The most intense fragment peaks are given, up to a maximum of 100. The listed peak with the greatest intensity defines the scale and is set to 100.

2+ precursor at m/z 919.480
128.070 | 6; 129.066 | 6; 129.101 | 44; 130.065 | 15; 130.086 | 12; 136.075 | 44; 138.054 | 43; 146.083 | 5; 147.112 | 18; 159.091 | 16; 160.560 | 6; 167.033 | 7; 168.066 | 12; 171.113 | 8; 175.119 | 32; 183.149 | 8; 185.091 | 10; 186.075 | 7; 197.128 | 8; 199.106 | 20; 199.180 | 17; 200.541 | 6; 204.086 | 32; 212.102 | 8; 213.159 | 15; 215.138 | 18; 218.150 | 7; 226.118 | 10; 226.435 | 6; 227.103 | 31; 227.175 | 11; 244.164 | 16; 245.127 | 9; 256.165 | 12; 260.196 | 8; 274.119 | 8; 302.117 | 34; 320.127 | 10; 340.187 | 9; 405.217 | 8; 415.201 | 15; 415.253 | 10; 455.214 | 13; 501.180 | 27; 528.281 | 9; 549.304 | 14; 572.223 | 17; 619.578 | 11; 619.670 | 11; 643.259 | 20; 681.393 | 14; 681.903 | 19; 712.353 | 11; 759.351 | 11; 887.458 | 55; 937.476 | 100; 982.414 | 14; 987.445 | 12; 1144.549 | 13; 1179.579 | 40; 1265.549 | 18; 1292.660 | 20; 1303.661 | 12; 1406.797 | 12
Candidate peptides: {"MSTLLINQPQYAW[Dioxidation]LK": 0.90}
PTMs: dioxidation on W13
Formula: C84H132N20O24S
Intensity explained: 36%
Cleavages seen: 7 of 14
Protein: Alpha-aminoadipic semialdehyde dehydrogenase (ALDH7A1, P49419)
Labelled peaks: 129.101: y1-H2O, 130.086: y1-NH3, 136.075: imm(Y), 147.112: y1, 159.091: imm(W), 260.196: y2, 302.117: b3-H2O, 320.127: b3, 415.201: b4-H2O, 415.253: int(STLL), 528.281: b5-H2O, 549.304: y4, 937.476: y7, 1179.579: y9, 1292.660: y10

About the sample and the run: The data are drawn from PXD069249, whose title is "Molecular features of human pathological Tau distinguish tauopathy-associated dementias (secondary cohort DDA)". The specimen is from Homo sapiens. Recorded for this sample: material: brain tissue, Brodmann area 39; extract: sarkosyl-insoluble fraction; clinical group: corticobasal degeneration. Protease used: trypsin. The fragmentation method was HCD, and the measurements were made on Q Exactive HF.